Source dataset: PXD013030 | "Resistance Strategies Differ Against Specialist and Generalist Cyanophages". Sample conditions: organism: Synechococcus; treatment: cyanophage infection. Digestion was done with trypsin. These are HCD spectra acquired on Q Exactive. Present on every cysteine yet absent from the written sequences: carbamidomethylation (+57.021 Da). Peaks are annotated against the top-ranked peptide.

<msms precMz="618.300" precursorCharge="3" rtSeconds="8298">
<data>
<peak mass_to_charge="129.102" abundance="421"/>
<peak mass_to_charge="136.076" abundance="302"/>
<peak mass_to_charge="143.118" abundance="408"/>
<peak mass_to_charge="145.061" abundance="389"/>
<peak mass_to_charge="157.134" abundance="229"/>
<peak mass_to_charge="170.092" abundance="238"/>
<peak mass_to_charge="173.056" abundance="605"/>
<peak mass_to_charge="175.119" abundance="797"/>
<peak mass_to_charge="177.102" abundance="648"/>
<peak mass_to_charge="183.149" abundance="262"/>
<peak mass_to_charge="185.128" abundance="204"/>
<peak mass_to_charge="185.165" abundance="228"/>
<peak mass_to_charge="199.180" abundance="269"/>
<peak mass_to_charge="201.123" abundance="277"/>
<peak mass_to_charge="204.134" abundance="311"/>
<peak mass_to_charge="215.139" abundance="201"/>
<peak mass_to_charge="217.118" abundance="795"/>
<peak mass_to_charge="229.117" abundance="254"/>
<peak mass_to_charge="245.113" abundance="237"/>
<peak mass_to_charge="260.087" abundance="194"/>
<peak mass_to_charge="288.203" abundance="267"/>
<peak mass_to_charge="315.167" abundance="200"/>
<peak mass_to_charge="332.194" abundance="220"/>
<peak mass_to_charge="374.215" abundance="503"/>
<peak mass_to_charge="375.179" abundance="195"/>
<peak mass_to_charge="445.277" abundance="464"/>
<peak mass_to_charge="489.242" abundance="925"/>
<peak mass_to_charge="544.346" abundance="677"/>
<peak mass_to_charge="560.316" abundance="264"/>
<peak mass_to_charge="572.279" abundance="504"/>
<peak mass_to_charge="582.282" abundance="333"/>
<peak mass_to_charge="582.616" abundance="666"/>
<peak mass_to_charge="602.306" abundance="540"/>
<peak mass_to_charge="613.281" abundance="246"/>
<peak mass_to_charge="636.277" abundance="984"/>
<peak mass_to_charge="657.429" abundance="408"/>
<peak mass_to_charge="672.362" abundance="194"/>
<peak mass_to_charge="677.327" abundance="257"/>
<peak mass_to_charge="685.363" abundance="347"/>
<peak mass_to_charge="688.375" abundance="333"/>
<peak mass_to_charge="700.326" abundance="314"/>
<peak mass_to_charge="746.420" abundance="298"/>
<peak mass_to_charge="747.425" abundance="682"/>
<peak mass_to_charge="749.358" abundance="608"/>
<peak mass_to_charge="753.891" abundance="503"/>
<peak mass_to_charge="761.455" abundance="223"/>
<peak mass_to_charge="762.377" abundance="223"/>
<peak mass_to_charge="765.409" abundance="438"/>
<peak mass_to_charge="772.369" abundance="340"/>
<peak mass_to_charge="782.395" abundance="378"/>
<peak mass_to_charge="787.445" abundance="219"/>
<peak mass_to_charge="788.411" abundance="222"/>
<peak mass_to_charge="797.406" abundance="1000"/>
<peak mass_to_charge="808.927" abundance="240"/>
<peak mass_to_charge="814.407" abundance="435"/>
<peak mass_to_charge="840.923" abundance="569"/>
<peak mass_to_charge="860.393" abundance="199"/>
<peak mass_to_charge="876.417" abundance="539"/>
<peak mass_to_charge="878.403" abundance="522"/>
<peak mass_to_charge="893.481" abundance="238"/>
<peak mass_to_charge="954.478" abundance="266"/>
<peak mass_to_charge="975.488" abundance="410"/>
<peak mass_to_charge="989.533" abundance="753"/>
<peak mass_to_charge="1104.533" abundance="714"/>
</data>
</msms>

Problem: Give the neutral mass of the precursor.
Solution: (m/z − 1.00728) × 3 = 1851.878 Da.

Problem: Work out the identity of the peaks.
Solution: Y immonium (136.076), a2 (145.061), b2 (173.056), y1 (175.119), b3 (260.087), y3 (374.215), y4 (489.242), y5-64 (572.279), y5 (636.277), y11^2 (672.362), y6-64 (685.363), y6 (749.358), y12^2 (753.891), y13-64^2 (765.409), y13^2 (797.406), y14-64^2 (808.927), y7-64 (814.407), y14^2 (840.923), y7-18 (860.393), b8 (876.417), y7 (878.403), b9 (975.488), b10 (1104.533)

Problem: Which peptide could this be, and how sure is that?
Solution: DGSSYRPLVELM[+15.9949]DQAR 99%

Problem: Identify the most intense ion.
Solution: The peak at m/z 797.406 is assigned to y13^2, which represents the last 13 residues (SYRPLVELMDQAR), charge 2+.

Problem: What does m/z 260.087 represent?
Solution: At m/z 260.087 the ion is b3, which denotes the first 3 residues (DGS), charge 1+.